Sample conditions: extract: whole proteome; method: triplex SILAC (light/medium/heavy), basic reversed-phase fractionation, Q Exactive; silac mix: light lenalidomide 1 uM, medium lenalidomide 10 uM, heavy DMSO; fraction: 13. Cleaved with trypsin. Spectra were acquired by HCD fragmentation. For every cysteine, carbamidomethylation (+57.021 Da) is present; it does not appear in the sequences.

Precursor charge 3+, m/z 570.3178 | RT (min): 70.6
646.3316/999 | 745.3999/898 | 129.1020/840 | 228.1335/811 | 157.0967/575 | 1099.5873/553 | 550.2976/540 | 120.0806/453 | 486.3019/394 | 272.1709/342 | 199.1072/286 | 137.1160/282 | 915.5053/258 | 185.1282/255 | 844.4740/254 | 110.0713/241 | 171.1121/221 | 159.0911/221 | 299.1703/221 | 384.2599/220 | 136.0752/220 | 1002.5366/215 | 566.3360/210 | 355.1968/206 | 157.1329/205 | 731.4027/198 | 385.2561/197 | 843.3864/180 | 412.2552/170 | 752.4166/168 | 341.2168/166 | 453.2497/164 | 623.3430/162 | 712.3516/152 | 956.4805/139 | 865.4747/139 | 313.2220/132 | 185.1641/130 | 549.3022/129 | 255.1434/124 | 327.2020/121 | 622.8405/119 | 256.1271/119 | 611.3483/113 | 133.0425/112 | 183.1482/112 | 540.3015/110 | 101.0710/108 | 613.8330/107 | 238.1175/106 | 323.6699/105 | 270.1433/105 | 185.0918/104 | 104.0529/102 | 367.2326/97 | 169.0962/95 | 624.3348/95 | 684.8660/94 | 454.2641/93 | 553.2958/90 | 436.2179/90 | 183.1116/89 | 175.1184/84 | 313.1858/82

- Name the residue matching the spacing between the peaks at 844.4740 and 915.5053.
  Gap of 71.0313 observed, consistent with residue mass 71.0371 for alanine (A).

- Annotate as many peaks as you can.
  * 129.1020 = a2
* 133.0425 = imm C(cam)
* 157.0967 = b2
* 157.1329 = AL-28 internal
* 169.0962 = AP internal
* 171.1121 = VA internal
* 175.1184 = y1
* 185.0918 = PS internal
* 185.1282 = AL internal
* 199.1072 = PT internal
* 228.1335 = b3
* 238.1175 = PSA-18 internal
* 255.1434 = y2-17
* 256.1271 = PSA internal
* 270.1433 = APT internal
* 272.1709 = y2
* 313.2220 = a4
* 323.6699 = y5^2+
* 341.2168 = b4
* 355.1968 = PSAV internal
* 384.2599 = a5
* 385.2561 = y3
* 412.2552 = b5
* 454.2641 = PSAVV internal
* 486.3019 = y4
* 550.2976 = y10^2+
* 553.2958 = PTPSAV internal
* 646.3316 = y5
* 684.8660 = y13^2+
* 745.3999 = y6
* 844.4740 = y7
* 865.4747 = b10
* 915.5053 = y8
* 1002.5366 = y9
* 1099.5873 = y10

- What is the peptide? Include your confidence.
  GVALAPTPSAVVCTLPR (0.99)

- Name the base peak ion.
  For m/z 646.3316, the assignment is y5: the last 5 residues (CTLPR), charge 1+.